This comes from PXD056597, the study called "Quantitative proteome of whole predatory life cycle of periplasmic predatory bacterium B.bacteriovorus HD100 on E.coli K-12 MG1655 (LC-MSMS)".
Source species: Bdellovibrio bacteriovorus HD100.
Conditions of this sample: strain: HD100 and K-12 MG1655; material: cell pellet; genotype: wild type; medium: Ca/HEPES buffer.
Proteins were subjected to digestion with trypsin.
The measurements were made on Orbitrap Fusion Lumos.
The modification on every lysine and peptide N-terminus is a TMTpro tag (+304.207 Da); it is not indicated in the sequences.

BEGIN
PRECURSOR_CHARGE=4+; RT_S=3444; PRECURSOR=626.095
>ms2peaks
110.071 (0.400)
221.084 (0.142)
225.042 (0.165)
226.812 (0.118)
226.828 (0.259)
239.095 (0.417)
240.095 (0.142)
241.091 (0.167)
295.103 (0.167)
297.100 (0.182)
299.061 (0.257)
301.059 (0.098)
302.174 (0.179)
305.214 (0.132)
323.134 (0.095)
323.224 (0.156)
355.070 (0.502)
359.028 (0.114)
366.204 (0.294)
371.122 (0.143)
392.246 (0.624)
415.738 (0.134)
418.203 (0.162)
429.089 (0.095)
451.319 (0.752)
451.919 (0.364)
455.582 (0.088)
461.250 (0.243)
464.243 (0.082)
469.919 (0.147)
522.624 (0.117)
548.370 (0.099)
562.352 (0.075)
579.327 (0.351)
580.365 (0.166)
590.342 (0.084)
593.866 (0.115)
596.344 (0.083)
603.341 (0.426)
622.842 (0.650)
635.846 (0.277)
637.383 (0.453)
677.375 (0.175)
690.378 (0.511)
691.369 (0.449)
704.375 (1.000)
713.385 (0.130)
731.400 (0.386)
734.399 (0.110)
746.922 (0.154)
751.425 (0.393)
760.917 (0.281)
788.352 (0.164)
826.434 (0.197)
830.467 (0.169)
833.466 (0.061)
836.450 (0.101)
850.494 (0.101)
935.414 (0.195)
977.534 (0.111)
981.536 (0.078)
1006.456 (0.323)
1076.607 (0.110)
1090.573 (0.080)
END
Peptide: SPNQVFVHGHLMVNGEK (0.99)
Formula: C99[13C]14H179N27[15N]4O30S
Theoretical neutral mass: 2500.3506 Da
Peak annotations: 110.07 immonium H; 305.21 tag ion; 392.25 b1; 451.32 y1; 469.92 b10+++; 562.35 y2-H2O; 580.37 y2; 603.34 b3; 635.85 b9++; 637.38 y3; 704.38 b10++; 713.39 y10++; 731.40 b4; 734.40 y4-NH3; 751.43 y4; 760.92 b11++; 826.43 b12++; 830.47 b5; 833.47 y5-NH3; 836.45 y12++; 850.49 y5; 977.53 b6; 981.54 y6; 1076.61 b7